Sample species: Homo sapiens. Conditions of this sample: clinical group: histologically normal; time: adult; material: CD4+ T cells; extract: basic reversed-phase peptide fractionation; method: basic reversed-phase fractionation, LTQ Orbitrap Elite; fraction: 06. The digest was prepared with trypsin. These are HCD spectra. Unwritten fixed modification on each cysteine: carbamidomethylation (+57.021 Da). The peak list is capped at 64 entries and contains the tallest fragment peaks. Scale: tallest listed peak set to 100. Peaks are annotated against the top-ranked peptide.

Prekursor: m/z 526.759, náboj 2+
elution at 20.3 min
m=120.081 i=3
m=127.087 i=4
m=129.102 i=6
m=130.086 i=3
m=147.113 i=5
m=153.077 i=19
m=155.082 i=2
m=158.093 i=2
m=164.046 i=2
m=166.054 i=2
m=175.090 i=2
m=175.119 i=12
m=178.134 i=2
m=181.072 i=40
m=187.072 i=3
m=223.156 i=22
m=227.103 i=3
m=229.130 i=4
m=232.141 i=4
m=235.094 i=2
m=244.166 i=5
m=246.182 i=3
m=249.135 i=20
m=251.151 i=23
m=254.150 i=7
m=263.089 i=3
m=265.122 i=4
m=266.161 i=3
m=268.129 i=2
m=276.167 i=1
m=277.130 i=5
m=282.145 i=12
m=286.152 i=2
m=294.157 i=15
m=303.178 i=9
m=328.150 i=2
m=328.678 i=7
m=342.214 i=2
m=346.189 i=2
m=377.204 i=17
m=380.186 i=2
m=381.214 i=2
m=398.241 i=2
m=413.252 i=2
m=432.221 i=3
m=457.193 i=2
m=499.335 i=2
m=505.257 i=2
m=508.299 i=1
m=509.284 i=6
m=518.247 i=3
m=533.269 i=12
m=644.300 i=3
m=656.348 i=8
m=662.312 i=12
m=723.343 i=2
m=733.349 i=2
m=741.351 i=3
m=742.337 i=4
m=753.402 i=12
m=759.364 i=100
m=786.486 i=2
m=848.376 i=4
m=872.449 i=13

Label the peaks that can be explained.
* 175.119 = y(1)
* 232.141 = y(2)
* 303.178 = y(3)
* 432.221 = y(4)
* 533.269 = y(5)
* 662.312 = y(6)
* 759.364 = y(7)
* 380.186 = y(7)^2
* 872.449 = y(8)
* 181.072 = b(1)
* 294.157 = b(2)
* 158.093 = y(1)-NH3
* 286.152 = y(3)-NH3
* 644.300 = y(6)-H2O
* 741.351 = y(7)-H2O
* 742.337 = y(7)-NH3
* 153.077 = a(1)
* 266.161 = a(2)
* 518.247 = precursor-NH3^2
* 227.103 = internal PE
* 328.150 = internal PET
* 457.193 = internal PETE

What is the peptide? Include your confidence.
[+43.0058]-HLPETEAGR (prob. 99%)

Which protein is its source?
T-cell surface glycoprotein CD5 (CD5, P06127), residues 212 to 220.